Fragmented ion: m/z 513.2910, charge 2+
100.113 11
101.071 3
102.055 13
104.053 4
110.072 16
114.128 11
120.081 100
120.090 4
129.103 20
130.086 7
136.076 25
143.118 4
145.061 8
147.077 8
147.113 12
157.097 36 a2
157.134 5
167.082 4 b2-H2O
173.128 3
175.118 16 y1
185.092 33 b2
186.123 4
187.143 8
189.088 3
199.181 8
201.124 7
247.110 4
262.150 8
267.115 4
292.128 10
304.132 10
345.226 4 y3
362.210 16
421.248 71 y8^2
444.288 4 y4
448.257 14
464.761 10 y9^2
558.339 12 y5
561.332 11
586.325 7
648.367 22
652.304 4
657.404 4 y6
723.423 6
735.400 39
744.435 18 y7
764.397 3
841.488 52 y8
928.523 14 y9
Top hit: PSPSVNVLGR
Reliability: 0.99
Other candidates: none
Molecular formula: C44H76N14O14
Error: +0.9 ppm
Share of listed intensity explained: 39%
Cleavages seen: 8 of 9
Protein's organism: Mus musculus
Precursor neutral mass: 1024.567 Da
Order not shown by the fragments: L8-G9

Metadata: The sample is from Mus musculus. Recorded for this sample: material: brain. Digestion protease: trypsin. Mass spectrometer used: Q Exactive.